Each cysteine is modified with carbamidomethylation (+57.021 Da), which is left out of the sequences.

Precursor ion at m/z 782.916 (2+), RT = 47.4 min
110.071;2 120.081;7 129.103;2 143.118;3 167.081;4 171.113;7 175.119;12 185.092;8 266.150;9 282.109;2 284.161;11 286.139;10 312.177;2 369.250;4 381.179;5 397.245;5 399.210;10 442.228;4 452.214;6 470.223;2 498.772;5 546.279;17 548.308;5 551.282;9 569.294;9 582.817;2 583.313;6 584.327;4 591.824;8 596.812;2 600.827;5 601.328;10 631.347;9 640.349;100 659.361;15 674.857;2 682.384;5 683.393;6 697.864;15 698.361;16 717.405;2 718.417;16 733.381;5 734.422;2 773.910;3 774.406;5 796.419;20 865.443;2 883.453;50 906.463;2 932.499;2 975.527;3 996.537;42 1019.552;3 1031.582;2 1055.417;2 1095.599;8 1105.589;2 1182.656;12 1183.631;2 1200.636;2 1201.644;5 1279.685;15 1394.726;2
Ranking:
1) VADPSVISHLFSHR, probability 99%
Mods: none
Cleavages seen: 13 of 13
Organism: Homo sapiens
Residues whose order the peaks leave open: none
Labelled peaks:
- y1, 175.119
- y2, 312.177
- y3, 399.210
- y4, 546.279
- y5, 659.361
- y6, 796.419
- y7, 883.453
- y7^2, 442.228
- y8, 996.537
- y8^2, 498.772
- y9, 1095.599
- y9^2, 548.308
- y10^2, 591.824
- y11, 1279.685
- y11^2, 640.349
- y12, 1394.726
- y12^2, 697.864
- y13^2, 733.381
- b2, 171.113
- b3, 286.139
- b5, 470.223
- b6, 569.294
- b7, 682.384
- b9, 906.463
- b10, 1019.552
- y7-H2O, 865.443
- y10-H2O^2, 582.817
- y10-NH3^2, 583.313
- y11-H2O^2, 631.347
- b5-H2O, 452.214
- b6-H2O, 551.282
- a2, 143.118
- p-H2O^2, 773.910
- p-NH3^2, 774.406
- internal PS-H2O, 167.081
- internal PS, 185.092
- internal PSV-H2O, 266.150
- internal PSV, 284.161
- internal PSVI, 397.245
- imm(H), 110.071
- imm(F), 120.081
- y12^2 isotope, 698.361

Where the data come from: This one is from Homo sapiens. The fragmentation method was HCD.